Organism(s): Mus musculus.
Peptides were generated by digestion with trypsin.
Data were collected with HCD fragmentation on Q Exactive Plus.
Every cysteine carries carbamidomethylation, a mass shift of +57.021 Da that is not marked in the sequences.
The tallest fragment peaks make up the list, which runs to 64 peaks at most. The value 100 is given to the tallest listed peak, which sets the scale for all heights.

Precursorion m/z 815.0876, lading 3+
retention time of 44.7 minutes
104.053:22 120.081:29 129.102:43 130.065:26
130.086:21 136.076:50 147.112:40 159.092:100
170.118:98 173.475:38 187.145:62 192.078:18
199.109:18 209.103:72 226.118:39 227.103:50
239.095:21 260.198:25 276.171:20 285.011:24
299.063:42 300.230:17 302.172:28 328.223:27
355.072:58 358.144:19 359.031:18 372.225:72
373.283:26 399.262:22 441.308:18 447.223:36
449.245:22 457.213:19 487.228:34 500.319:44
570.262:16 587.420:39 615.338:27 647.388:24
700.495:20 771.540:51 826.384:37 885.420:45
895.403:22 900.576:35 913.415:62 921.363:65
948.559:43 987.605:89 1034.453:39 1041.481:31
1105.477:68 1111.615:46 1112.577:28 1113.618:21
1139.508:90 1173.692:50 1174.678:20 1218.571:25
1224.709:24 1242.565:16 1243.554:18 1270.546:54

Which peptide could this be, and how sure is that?
DNTRPGANSPEMWSEAIK(hib)ILK
Chance of being right: 90%

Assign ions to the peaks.
M immonium at 104.053; y1-H2O at 129.102; y1-NH3 at 130.086; y1 at 147.112; W immonium at 159.092; y3++ at 187.145; internal PGA at 226.118; y2 at 260.198; internal PEM at 358.144; y3 at 373.283; internal AIK(hib) at 399.262; internal IK(hib)I at 441.308; b9++ at 457.213; b4 at 487.228; b11++ at 570.262; y4 at 587.420; y5 at 700.495; y6 at 771.540; b8 at 826.384; a9 at 885.420; b9-H2O at 895.403; y7 at 900.576; b9 at 913.415; y8 at 987.605; b11 at 1139.508; y9 at 1173.692; a12 at 1242.565; b12 at 1270.546

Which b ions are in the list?
b4, b8, b9, b11 and b12.

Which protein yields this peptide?
ATP-dependent RNA helicase DDX1 (Ddx1, Q91VR5), residues 473 to 493.

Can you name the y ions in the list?
y1, y2, y3, y4, y5, y6, y7, y8 and y9.